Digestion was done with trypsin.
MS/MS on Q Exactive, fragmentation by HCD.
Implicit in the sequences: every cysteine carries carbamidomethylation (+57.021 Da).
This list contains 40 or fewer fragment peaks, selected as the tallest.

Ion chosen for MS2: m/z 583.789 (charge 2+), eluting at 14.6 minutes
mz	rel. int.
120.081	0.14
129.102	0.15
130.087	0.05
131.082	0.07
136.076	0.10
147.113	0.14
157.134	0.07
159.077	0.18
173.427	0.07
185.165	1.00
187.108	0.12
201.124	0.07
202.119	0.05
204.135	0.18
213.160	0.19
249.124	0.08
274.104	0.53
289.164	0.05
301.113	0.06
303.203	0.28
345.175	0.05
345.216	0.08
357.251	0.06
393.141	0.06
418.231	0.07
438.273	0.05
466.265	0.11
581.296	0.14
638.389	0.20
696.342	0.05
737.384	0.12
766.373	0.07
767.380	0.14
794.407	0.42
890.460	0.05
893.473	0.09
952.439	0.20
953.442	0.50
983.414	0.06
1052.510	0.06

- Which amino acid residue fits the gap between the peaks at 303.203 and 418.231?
  The peaks are 115.028 apart, matching aspartate (D) with residue mass 115.027.

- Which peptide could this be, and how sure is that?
  TGDVGGVYDGVK (99%)

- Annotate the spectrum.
  129.102	y1-18
130.087	y1-17
131.082	a2
136.076	Y immonium
147.113	y1
159.077	b2
274.104	b3
303.203	y3
418.231	y4
581.296	y5
737.384	y7
794.407	y8
893.473	y9

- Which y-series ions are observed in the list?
  y1, y3, y4, y5, y7, y8 and y9.